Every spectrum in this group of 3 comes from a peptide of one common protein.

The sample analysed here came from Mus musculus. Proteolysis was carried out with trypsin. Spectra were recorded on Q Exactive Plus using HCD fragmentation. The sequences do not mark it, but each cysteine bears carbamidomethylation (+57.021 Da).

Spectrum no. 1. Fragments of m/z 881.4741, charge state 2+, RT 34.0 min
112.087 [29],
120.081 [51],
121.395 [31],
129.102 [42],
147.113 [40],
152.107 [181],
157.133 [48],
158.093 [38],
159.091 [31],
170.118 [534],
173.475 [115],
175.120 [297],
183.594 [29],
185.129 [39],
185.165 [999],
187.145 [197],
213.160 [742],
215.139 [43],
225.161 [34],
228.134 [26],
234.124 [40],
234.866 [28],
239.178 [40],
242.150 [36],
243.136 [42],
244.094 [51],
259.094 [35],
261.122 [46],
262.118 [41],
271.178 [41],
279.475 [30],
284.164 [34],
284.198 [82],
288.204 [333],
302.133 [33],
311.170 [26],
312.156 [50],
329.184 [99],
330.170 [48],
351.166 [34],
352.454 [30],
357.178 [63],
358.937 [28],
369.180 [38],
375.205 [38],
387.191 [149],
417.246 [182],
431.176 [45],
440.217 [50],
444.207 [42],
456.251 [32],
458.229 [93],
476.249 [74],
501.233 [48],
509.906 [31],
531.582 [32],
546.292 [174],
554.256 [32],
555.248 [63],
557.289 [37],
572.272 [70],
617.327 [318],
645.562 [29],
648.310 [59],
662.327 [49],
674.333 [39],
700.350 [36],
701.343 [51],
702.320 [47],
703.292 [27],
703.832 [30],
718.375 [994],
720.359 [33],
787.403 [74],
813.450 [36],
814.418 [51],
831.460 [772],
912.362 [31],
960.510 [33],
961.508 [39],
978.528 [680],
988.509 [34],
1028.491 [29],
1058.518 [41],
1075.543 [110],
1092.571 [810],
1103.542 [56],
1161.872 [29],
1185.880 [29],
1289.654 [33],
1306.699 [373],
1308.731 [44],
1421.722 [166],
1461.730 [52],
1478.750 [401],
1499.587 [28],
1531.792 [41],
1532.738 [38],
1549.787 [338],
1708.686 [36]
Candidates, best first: {"VLAGDK(hib)NFITAEELR": "90%"}
Peaks accounted for: 112.087 R-NH3 immonium, 120.081 F immonium, 157.133 int LA-CO, 158.093 y1-NH3, 175.120 y1, 185.129 int LA, 185.165 a2, 187.145 int IT-CO, 213.160 b2, 215.139 int IT, 234.124 int NF-CO, 242.150 int LAG, 243.136 int EL, 244.094 int AGD, 259.094 int EE, 262.118 int NF, 271.178 y2-NH3, 284.198 b3, 288.204 y2, 302.133 int TAE, 329.184 int K(hib)N, 357.178 int LAGD, 375.205 int NFI, 387.191 int GDK(hib), 417.246 y3, 431.176 int TAEE, 444.207 int DK(hib)N, 456.251 b5, 476.249 int K(hib)NF, 501.233 int GDK(hib)N, 546.292 y4, 617.327 y5, 701.343 y6-NH3, 718.375 y6, 813.450 y7-H2O, 831.460 y7, 960.510 y8-H2O, 961.508 y8-NH3, 978.528 y8, 1075.543 y9-NH3, 1092.571 y9, 1306.699 y10, 1421.722 y11, 1461.730 y12-NH3, 1478.750 y12, 1531.792 y13-H2O, 1549.787 y13

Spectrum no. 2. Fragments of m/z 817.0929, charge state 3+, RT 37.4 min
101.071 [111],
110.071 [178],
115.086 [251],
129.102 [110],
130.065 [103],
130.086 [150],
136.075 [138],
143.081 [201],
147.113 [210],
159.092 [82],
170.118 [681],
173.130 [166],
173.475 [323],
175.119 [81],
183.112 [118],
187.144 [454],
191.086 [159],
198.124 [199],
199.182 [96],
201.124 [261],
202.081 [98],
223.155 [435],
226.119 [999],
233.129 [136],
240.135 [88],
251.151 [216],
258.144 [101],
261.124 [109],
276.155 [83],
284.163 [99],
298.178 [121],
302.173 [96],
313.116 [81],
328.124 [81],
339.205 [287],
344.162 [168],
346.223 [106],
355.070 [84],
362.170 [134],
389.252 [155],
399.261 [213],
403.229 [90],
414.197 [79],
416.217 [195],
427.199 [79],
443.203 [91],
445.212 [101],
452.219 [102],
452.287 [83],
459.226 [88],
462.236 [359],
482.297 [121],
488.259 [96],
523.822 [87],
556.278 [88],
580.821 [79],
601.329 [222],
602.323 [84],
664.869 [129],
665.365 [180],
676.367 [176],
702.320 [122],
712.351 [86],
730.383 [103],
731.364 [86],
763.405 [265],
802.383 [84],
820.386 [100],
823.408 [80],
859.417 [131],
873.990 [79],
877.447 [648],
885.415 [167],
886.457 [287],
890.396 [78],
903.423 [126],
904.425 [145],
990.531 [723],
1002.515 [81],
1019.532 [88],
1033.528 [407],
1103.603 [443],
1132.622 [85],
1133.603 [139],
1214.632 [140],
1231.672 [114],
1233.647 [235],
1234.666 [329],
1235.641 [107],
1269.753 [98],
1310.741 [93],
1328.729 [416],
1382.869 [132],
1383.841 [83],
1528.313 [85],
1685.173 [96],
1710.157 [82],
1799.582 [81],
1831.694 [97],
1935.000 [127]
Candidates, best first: {"LSGSNPYTTVTPQIINSK(hib)WEK": "90%"}
Peaks accounted for: 101.071 Q immonium, 129.102 y1-H2O, 130.086 y1-NH3, 136.075 Y immonium, 147.113 y1, 159.092 W immonium, 173.130 a2, 183.112 b2-H2O, 201.124 b2, 240.135 b3-H2O, 258.144 b3, 276.155 y2, 284.163 int TTV-H2O, 298.178 int VTP, 302.173 int TTV, 339.205 int PQI, 344.162 int PYT-H2O, 362.170 int PYT, 416.217 int NSK(hib), 445.212 y3-NH3, 452.287 int PQII, 459.226 b5, 462.236 y3, 556.278 b6, 664.869 y10++, 665.365 y10++ isotope, 676.367 y4, 702.320 b7-NH3, 763.405 y5, 802.383 b8-H2O, 820.386 b8, 859.417 y6-H2O, 877.447 y6, 903.423 b9-H2O, 904.425 b9-H2O isotope, 990.531 y7, 1103.603 y8, 1214.632 y9-NH3, 1231.672 y9, 1328.729 y10

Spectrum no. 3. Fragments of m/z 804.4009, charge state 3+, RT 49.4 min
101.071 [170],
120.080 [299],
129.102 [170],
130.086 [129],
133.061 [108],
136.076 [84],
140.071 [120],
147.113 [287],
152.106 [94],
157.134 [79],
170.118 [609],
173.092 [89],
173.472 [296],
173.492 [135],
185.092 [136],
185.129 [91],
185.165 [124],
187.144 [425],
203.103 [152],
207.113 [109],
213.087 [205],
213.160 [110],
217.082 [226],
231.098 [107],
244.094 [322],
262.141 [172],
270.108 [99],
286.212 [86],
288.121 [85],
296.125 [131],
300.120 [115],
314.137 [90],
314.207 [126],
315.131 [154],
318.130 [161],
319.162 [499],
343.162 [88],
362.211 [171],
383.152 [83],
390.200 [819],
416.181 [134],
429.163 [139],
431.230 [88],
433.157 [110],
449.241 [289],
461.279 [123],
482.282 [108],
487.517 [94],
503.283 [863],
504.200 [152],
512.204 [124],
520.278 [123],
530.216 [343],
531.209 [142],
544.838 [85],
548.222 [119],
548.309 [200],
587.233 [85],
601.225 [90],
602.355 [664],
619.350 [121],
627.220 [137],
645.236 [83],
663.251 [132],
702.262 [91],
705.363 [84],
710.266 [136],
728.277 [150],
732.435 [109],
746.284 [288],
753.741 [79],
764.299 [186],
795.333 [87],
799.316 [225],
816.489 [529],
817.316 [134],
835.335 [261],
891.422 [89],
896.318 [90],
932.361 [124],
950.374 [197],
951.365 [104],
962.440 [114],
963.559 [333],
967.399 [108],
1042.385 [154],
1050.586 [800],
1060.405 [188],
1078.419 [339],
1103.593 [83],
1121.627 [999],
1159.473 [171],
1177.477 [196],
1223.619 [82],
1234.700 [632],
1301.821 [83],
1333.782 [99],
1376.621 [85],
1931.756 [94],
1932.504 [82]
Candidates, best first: {"ETTDTDTADQVIASFK(hib)VLAGDK": "90%"}
Peaks accounted for: 101.071 Q immonium, 120.080 F immonium, 129.102 y1-H2O, 130.086 y1-NH3, 147.113 y1, 157.134 int IA-CO, 173.092 int TA, 185.129 int IA, 185.165 int VI-CO, 203.103 a2, 213.087 b2-H2O, 213.160 int VI, 217.082 int TD, 231.098 b2, 244.094 int DQ, 262.141 y2, 270.108 int DTA-H2O, 286.212 int K(hib)V-CO, 288.121 int DTA, 300.120 int TTD-H2O, 314.137 b3-H2O, 314.207 int K(hib)V, 315.131 int ADQ, 318.130 int TTD, 319.162 y3, 343.162 int DQV, 362.211 int FK(hib), 390.200 y4, 416.181 int TADQ, 429.163 b4-H2O, 431.230 int SFK(hib)-H2O, 433.157 int TDTD, 449.241 int SFK(hib), 461.279 int FK(hib)V, 482.282 y8++, 503.283 y5, 520.278 int ASFK(hib), 530.216 b5-H2O, 548.222 b5, 548.309 int SFK(hib)V, 602.355 y6, 645.236 b6-H2O, 663.251 b6, 746.284 b7-H2O, 764.299 b7, 816.489 y7, 817.316 b8-H2O, 835.335 b8, 932.361 b9-H2O, 950.374 b9, 963.559 y8, 1050.586 y9, 1060.405 b10-H2O, 1078.419 b10, 1121.627 y10, 1159.473 b11-H2O, 1177.477 b11, 1234.700 y11, 1333.782 y12

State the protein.
Alpha-actinin-4 (Actn4, P57780).

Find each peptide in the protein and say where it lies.
LSGSNPYTTVTPQIINSKWEK (606-626), ETTDTDTADQVIASFKVLAGDK (839-860), VLAGDKNFITAEELR (855-869).

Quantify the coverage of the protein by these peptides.
A total of 52 of 912 residues (6%).